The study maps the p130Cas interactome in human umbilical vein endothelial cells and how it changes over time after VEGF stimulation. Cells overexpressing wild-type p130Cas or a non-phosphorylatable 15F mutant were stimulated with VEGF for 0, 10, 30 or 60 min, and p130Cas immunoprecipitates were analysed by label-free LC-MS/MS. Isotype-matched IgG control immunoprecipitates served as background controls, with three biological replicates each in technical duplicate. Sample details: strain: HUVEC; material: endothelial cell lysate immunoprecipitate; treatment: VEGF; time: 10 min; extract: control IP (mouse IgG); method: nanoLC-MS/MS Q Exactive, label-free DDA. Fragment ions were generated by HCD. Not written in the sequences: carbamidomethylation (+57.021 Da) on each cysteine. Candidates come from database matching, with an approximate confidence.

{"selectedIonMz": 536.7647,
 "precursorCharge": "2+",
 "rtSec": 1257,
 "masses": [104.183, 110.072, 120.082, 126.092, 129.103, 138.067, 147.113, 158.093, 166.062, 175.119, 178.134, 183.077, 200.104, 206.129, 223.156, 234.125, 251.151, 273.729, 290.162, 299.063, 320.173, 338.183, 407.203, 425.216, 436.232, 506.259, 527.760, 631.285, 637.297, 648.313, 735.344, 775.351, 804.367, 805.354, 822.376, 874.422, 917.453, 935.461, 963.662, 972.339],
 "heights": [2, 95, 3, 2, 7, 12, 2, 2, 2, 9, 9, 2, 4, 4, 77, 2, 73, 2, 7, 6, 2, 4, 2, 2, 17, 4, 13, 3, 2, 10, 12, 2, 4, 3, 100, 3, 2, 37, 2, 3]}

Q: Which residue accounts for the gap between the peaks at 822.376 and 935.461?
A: Between the peaks lies a gap of 113.085, matching leucine or isoleucine (L/I), for which the residue mass is 113.084.

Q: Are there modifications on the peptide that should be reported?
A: The answer is no.

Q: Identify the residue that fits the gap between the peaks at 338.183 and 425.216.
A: gap=87.033; residue=serine (S); residue mass=87.032

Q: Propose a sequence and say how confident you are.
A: HLSSPDNFR (very strong, 99%)

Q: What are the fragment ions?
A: y7 = 822.376, imm. H = 110.072, a2 = 223.156, b2 = 251.151, y8 = 935.461, y3 = 436.232, prec-H2O 2+ = 527.760, y6 = 735.344, y5 = 648.313, y1 = 175.119, y7-H2O = 804.367, b3 = 338.183, y5-NH3 = 631.285, imm. F = 120.082, y7-NH3 = 805.354, b4 = 425.216, y8-H2O = 917.453, b3-H2O = 320.173, b4-H2O = 407.203, y1-NH3 = 158.093, b6 = 637.297

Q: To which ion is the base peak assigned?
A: It is y7 at m/z 822.376: the last 7 residues (SSPDNFR), charge 1+.

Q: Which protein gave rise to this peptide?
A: Unconventional myosin-VI (MYO6, Q9UM54), residues 264 to 272.

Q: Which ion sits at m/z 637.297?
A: m/z 637.297 = b6; the first 6 residues (HLSSPD), charge 1+.

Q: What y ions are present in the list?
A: y1, y3, y5, y6, y7 and y8.